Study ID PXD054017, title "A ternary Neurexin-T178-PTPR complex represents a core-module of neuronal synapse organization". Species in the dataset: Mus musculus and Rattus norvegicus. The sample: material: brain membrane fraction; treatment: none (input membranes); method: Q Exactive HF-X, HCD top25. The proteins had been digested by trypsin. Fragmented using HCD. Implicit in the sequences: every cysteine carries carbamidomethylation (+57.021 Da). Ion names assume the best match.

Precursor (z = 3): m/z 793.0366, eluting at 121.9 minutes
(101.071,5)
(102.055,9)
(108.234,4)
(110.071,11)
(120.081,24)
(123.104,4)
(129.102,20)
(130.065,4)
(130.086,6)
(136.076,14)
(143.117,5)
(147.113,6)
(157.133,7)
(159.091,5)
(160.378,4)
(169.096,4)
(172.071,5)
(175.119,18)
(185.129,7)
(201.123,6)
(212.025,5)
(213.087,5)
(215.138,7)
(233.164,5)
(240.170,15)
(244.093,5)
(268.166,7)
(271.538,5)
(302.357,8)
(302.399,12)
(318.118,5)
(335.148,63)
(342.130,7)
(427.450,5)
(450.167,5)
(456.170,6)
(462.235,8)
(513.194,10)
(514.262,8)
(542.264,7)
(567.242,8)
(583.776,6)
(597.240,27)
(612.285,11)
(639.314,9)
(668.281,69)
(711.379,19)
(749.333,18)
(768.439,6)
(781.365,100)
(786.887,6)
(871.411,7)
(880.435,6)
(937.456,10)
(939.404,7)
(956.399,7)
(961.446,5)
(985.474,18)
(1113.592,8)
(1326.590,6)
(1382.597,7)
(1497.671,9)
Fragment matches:
* 175.119 = y1+
* 335.148 = y2+
* 597.240 = y4+
* 668.281 = y5+
* 781.365 = y6+
* 880.435 = y7+
* 937.456 = y8+
* 542.264 = b5+
* 985.474 = b8+
* 1326.590 = b11+
* 1497.671 = b13+
* 749.333 = b13++
* 318.118 = y2-NH3+
* 514.262 = a5+
* 157.133 = internal IA-CO
* 172.071 = internal NG
* 185.129 = internal IA
* 213.087 = internal PD
* 244.093 = internal EN
* 268.166 = internal PGI
* 342.130 = internal EPD
* 456.170 = internal PDEN
* 513.194 = internal PDENG
* 711.379 = internal PGIKWE
* 101.071 = Imm-Q
* 102.055 = Imm-E
* 120.081 = Imm-F
* 136.076 = Imm-Y
* 159.091 = Imm-W
Shortlist:
- [-17.0265]-QYPGIKWEPDENGVIAFDCR 99%
Error: +1.5 ppm
Intensity explained: 68%
Bond coverage: 10 of 19
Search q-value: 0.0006